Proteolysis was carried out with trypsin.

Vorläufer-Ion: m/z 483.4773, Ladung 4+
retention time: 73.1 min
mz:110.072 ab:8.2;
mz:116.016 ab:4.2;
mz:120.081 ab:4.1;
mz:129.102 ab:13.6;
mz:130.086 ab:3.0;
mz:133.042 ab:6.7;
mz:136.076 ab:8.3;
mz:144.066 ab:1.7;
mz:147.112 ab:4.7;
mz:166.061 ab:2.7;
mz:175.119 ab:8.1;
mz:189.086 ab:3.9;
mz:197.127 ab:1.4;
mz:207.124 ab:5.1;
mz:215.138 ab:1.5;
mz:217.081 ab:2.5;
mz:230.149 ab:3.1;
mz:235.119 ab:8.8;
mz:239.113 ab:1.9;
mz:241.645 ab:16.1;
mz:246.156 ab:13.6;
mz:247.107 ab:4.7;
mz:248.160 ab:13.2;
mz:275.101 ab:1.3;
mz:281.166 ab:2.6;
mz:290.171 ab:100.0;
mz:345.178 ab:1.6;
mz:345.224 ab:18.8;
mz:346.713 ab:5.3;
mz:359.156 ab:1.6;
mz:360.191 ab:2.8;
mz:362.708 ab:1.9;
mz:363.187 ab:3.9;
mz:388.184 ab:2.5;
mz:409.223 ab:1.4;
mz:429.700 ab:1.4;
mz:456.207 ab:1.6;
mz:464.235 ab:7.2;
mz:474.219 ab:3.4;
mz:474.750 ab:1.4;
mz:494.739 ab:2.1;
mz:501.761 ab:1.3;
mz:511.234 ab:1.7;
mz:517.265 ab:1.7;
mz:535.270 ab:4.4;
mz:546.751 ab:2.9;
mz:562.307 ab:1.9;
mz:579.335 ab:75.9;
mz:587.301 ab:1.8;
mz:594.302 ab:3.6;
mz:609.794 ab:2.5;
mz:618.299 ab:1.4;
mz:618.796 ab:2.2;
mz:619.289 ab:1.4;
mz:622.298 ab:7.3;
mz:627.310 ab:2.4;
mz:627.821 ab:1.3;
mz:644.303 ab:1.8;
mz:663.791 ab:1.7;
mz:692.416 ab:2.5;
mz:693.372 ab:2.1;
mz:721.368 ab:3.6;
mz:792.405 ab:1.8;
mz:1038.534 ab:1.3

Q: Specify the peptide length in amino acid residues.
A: The peptide is 16 residues long.

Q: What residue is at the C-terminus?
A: Lysine (K).

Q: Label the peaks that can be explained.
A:
147.112,y1
248.160,y2
363.187,y3
464.235,y4
535.270,y5
217.081,b2
345.178,b3
474.219,b4
587.301,b5
494.739,b8^2
618.796,b10^2
129.102,y1-H2O
130.086,y1-NH3
230.149,y2-H2O
517.265,y5-H2O
663.791,y11-H2O^2
456.207,b4-H2O
609.794,b10-H2O^2
189.086,a2
110.072,imm H
120.081,imm F
133.042,imm C(cam)
136.076,imm Y

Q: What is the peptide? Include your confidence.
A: DTKEIYTHFTC[Carbamidomethyl]ATDTK, 99%

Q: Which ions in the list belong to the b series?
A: b2, b3, b4, b5, b8 and b10.

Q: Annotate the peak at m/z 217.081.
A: The ion observed at m/z 217.081 is b2. It represents the first 2 residues (DT), charge 1+.

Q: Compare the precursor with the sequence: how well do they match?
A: Taking 483.4767 as the calculated m/z, the error equals +1.2 ppm.

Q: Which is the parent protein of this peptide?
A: Guanine nucleotide-binding protein G(i) subunit alpha-1 (Gnai1, B2RSH2), residues 315 to 330 (other genes whose proteins hold it: 1).